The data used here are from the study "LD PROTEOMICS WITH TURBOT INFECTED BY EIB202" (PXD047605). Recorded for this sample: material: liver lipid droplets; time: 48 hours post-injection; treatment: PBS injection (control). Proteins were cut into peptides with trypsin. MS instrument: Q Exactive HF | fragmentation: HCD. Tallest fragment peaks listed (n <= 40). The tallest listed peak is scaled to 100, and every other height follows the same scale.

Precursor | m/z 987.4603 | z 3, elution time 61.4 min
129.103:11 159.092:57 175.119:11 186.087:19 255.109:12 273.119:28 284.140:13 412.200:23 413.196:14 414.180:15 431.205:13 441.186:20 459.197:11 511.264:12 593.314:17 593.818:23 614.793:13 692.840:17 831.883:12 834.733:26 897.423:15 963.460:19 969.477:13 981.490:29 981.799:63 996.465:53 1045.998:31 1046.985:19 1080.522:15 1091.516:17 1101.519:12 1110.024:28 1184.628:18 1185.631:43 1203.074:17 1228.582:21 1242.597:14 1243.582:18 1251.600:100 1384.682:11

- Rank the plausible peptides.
  1. QGSWPWQVSLEYDGVHQC[+57.0215]GGSIISNR | 99%

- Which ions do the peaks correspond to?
  159.092 → immonium W
175.119 → y1
186.087 → b2
255.109 → b3-18
273.119 → b3
284.140 → int(WP)
412.200 → int(PWQ)
431.205 → a4
441.186 → b4-18
459.197 → b4
511.264 → int(PWQV)
614.793 → y11^2
692.840 → y13^2
831.883 → y15^2
963.460 → y9
996.465 → y18^2
1045.998 → y19^2
1091.516 → y10
1101.519 → y20-17^2
1110.024 → y20^2
1203.074 → y21^2
1228.582 → y11
1242.597 → y22-18^2
1251.600 → y22^2
1384.682 → y13

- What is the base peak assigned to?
  Peak at m/z 1251.600, assigned y22^2: the last 22 residues (PWQVSLEYDGVHQCGGSIISNR), charge 2+.